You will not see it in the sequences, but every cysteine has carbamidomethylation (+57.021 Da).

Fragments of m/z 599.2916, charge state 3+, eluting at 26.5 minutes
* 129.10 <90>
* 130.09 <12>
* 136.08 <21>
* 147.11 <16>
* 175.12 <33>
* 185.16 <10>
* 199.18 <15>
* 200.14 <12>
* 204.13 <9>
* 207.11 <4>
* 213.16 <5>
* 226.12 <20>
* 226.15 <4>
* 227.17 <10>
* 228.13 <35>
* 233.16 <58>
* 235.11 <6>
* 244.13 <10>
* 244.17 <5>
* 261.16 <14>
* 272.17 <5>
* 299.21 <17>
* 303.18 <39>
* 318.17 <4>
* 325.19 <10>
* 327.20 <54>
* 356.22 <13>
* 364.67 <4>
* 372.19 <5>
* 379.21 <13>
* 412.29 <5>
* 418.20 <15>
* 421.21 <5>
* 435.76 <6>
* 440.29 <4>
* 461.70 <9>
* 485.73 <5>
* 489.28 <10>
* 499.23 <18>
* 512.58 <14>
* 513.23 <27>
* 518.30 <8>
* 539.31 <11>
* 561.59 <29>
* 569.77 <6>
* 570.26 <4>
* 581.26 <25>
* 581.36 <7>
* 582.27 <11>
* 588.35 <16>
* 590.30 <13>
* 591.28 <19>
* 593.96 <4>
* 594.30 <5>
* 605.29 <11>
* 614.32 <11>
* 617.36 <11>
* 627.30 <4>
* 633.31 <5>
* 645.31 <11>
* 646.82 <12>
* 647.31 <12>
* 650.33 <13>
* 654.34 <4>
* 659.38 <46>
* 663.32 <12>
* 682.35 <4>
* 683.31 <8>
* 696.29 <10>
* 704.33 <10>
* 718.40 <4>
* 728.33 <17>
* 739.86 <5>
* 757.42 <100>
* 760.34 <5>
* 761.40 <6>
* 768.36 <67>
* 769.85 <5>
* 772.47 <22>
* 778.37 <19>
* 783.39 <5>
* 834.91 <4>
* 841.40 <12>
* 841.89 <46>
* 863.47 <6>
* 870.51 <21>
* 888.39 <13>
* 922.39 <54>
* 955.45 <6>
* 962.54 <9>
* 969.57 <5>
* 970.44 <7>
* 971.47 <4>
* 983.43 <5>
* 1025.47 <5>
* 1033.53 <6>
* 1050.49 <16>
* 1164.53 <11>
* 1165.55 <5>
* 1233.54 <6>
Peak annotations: 175.12 = y1 | 303.18 = y3 | 418.20 = y4 | 696.29 = y6 | 922.39 = y8 | 461.70 = y8(2+) | 1050.49 = y9 | 1164.53 = y10 | 646.82 = y11(2+) | 704.33 = y12(2+) | 768.36 = y14(2+) | 512.58 = y14(3+) | 841.89 = y15(2+) | 561.59 = y15(3+) | 261.16 = b2 | 614.32 = b6-H2O | 233.16 = a2 | 372.19 = internal-GADK | 136.08 = imm(Y) | 647.31 = y11(2+) M+1
Candidate: IFGADKNKPEDYN[+0.9840]GAR - firm, 99%
Modified residues: deamidation on N13; Chemical formula: C78H118N22O27; Intensity explained: 32%; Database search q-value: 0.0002; Source protein: Protein disulfide-isomerase A6 homolog (100113567, A0A7M7LJ81); Position in protein: 104-119; Neutral mass: 1794.853 Da; Order not fixed by the main ion series: G3-A4, P9-E10, D11-Y12, G14-A15

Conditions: Source species: Nasonia vitripennis. Proteins were proteolysed with trypsin. Acquisition instrument: Q Exactive HF.